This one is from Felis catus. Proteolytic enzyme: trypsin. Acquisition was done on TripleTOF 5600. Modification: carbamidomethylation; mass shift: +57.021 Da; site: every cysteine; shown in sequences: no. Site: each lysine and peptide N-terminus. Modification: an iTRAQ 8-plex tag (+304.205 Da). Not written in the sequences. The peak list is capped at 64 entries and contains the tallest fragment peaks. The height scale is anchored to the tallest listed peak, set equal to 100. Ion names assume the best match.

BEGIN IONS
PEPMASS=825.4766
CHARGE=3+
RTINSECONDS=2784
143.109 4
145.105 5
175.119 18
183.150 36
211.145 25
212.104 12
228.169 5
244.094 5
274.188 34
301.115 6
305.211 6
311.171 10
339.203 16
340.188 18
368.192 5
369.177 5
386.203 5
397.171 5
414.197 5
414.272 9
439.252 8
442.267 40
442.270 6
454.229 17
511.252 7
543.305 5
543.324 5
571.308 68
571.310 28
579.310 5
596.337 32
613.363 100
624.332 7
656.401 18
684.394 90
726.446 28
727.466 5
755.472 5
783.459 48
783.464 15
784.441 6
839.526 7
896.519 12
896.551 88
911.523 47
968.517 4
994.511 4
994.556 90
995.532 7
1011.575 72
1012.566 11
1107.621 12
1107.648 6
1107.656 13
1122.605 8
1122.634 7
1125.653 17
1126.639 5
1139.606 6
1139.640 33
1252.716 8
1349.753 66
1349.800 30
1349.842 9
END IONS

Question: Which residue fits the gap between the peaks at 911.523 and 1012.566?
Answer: The residue matching the gap of 101.043 is threonine (T), residue mass 101.048.

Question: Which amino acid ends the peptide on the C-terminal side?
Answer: Arginine, symbol R.

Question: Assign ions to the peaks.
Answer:
y1 175.119
internal-LP-CO 183.150
internal-LP 211.145
internal-QD 244.094
y2 274.188
internal-QDG 301.115
intact tag 305.211
internal-PLQ 339.203
y3-NH3 386.203
internal-LQDG 414.197
a1 414.272
internal-PLEV 439.252
internal-IVQT 442.267
b1 442.270
internal-PLQD 454.229
internal-PLQDG 511.252
a2 543.324
b2 571.310
y5-NH3 596.337
y5 613.363
internal-PLQDGL 624.332
a3 656.401
b3 684.394
y6 726.446
a4 755.472
b4 783.464
y7 839.526
y8 896.551
b5 911.523
b6-H2O 994.556
b6-NH3 995.532
y9 1011.575
b6 1012.566
b7-H2O 1107.648
y10-NH3 1122.605
b7 1125.653
y10 1139.640
y11 1252.716
y12 1349.753

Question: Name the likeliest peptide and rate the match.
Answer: HEIVQTLPLQDGLIPLEVR
Est. probability: 99%